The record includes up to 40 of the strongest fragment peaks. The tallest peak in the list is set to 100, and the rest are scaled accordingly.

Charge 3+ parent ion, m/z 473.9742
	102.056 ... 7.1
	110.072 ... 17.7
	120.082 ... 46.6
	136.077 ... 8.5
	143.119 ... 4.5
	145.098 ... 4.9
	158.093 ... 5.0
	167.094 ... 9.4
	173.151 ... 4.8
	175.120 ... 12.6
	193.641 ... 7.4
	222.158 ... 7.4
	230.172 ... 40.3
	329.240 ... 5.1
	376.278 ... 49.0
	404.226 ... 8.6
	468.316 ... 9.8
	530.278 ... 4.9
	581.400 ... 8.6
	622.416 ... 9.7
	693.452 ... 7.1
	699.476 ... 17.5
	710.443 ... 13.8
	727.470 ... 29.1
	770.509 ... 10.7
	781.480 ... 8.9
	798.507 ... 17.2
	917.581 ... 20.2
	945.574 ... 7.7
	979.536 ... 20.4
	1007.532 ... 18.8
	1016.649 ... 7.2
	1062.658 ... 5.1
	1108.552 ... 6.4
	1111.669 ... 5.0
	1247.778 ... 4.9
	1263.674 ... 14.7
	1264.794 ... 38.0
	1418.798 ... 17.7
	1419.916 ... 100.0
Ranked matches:
1. (+229.16)-RVLEAFVK(+229.16) | 0.99
Formula: C61[13C]8H116N14[15N]2O15; Precursor mass error: -0.5 ppm; Matched intensity: 64%; Backbone bonds with an ion: 5 of 7; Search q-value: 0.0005; From protein: Glutathione S-transferase (H16_B0571, Q0K3Q6); Residues: 213-220; Organism: Cupriavidus necator; Measured neutral mass: 1418.901 Da; Order not fixed by the main ion series: V2-E4
Peak identities:
m/z 102.056: imm(E)
m/z 120.082: imm(F)
m/z 193.641: b1 2+
m/z 230.172: tag ion
m/z 376.278: y1
m/z 468.316: b2-NH3
m/z 581.400: b3-NH3
m/z 622.416: y3
m/z 693.452: y4
m/z 699.476: a4
m/z 710.443: b4-NH3
m/z 727.470: b4
m/z 770.509: a5
m/z 781.480: b5-NH3
m/z 798.507: b5
m/z 917.581: a6
m/z 945.574: b6
m/z 1419.916: precursor

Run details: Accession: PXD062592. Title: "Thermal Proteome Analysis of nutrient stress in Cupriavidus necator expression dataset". Biological source: Cupriavidus necator H16. Sample conditions: strain: H16; material: cells. Digest: trypsin. Measured on Q Exactive. Fragment peaks have been charge-reduced to 1+ wherever their charge could be determined.